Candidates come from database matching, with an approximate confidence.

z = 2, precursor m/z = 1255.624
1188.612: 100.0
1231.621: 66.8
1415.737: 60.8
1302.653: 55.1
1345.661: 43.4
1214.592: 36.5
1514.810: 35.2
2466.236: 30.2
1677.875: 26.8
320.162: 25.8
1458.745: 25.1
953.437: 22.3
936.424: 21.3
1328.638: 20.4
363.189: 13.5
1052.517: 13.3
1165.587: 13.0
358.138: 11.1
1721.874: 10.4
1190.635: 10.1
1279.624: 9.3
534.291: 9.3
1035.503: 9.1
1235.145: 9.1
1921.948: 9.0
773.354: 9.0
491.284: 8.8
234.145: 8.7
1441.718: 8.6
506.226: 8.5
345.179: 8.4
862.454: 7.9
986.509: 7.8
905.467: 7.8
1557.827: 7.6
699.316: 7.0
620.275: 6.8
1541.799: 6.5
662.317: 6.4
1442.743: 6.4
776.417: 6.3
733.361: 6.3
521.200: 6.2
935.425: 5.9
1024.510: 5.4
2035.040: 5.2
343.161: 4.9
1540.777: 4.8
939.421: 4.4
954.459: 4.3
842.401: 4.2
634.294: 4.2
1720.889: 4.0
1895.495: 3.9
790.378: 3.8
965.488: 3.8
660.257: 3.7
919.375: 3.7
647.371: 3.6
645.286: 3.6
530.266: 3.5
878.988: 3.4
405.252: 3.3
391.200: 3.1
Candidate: VGYINDQYVLNPTQEELK[+43.0058]ESK (prob. 90%)
PTMs: carbamylation on K18
Theoretical neutral mass: 2509.2336 Da
Intensity explained: 50%
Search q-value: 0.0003
Protein match: Polyribonucleotide nucleotidyltransferase (pnp, A0ABD0BLY5)
Precursor neutral mass: 2509.233 Da
Order not fixed by the main ion series: V1-Y3, I4-D6, P12-Q14, S20-K21
Peak labels:
ion	m/z
y2	234.145
y3	363.189
y4	534.291
y5	647.371
y6	776.417
y7	905.467
y10	1231.621
y11	1345.661
y12	1458.745
y13	1557.827
y14	1720.889
b3	320.162
b6	662.317
b7	790.378
b8	953.437
b9	1052.517
b10	1165.587
b11	1279.624
y3-H2O	345.179
y10-NH3	1214.592
y11-NH3	1328.638
y12-NH3	1441.718
y13-NH3	1540.777
b5-NH3	530.266
b6-NH3	645.286
b7-NH3	773.354
b8-H2O	935.425
b8-NH3	936.424
a9	1024.510
internal IND	343.161
internal NDQ	358.138
internal YIN	391.200
internal YIND	506.226
internal NDQY	521.200

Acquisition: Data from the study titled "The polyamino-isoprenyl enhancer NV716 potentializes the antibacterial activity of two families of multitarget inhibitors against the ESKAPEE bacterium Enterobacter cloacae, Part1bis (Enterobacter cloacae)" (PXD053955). The origin of the sample is Enterobacter cloacae. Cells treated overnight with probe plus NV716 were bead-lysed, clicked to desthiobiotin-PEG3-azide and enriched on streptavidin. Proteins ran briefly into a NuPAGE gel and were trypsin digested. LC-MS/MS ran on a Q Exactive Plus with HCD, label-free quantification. Experimental condition: strain: ATCC 23355; material: cell lysate; extract: streptavidin enrichment of click-labelled proteins. The protein sample was treated with trypsin for digestion. The experiment used Q Exactive Plus as its mass spectrometer. Processing: isotope clusters collapsed and converted to charge 1; other peaks left as measured.